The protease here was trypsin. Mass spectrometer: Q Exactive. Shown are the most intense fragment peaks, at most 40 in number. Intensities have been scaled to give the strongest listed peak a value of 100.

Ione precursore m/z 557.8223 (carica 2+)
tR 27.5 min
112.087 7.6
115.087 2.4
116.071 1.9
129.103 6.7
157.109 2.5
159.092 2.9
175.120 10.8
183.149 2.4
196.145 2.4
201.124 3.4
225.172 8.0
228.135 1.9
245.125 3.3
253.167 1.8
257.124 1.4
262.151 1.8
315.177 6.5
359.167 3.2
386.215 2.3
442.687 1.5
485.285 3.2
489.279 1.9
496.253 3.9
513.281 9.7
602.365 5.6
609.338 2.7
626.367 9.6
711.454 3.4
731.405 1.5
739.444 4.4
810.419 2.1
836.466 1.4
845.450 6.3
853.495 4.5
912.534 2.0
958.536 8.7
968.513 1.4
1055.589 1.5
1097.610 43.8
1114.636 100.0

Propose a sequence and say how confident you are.
RLNEIINSR (confident)

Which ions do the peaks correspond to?
precursor (1114.64), y1 (175.12), b4 (513.28), b5 (626.37), y8 (958.54), imm(R-NH3) (112.09), y7 (845.45), y5 (602.37), b7 (853.50), b6 (739.44), b4-NH3 (496.25), a6 (711.45), y2-NH3 (245.13), y3-NH3 (359.17), a4 (485.29), b5-NH3 (609.34), y1-H2O (157.11), y4 (489.28), b2-NH3 (253.17), y2 (262.15), y6 (731.41), b7-NH3 (836.47)

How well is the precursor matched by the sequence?
Taking 557.8200 as the calculated m/z, the error equals +4.1 ppm.

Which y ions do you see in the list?
y1, y2, y4, y5, y6, y7 and y8.